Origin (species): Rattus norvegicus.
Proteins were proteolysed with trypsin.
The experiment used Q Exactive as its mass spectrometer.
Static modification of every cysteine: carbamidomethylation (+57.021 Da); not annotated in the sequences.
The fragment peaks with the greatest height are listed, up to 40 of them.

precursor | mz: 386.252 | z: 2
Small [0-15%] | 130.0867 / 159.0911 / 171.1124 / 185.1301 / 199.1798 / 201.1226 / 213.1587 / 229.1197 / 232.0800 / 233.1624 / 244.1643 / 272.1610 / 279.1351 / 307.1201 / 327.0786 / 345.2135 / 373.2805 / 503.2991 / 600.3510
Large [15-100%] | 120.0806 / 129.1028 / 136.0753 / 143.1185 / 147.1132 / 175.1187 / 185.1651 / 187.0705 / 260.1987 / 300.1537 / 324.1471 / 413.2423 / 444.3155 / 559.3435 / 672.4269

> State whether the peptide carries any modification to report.
None.

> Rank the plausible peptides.
VLDALIK
Chance of being right: 0.98
Next best: none

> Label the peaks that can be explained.
y1 = 147.1132, y2 = 260.1987, y3 = 373.2805, y4 = 444.3155, y5 = 559.3435, y6 = 672.4269, b2 = 213.1587, y1-18 = 129.1028, y1-17 = 130.0867, a2 = 185.1651, DA internal = 187.0705, LD-28 internal = 201.1226, LD internal = 229.1197, LDA internal = 300.1537

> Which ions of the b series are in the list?
b2.